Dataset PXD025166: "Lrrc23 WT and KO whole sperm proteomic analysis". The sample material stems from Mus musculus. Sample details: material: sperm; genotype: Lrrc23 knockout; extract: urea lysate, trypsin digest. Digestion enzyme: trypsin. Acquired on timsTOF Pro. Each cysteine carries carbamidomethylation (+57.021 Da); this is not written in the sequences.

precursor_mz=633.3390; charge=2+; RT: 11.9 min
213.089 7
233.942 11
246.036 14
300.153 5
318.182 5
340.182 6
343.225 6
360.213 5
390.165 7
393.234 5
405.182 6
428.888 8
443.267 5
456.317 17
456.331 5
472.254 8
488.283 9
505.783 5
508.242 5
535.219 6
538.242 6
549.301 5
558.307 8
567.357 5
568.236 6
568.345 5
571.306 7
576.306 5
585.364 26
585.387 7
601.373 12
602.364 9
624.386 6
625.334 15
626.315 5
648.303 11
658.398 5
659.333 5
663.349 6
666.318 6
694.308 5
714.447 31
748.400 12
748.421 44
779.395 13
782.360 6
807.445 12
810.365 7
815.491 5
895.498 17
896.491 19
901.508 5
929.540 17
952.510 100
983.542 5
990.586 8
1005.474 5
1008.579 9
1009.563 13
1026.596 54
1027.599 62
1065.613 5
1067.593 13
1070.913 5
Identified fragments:
y4: 456.317
y5: 585.364
y6: 748.421
y7: 895.498
y8: 952.510
y9: 1065.613
b7: 810.365
y5-H2O: 567.357
y5-NH3: 568.345
internal IGF: 318.182
internal YEP: 390.165
Suggested sequence: EAIGFYEPIVK (99%)
Monoisotopic mass: 1264.6703 Da
Mass error: -5.4 ppm
Backbone bonds with an ion: 6 of 10
Precursor neutral mass: 1264.663 Da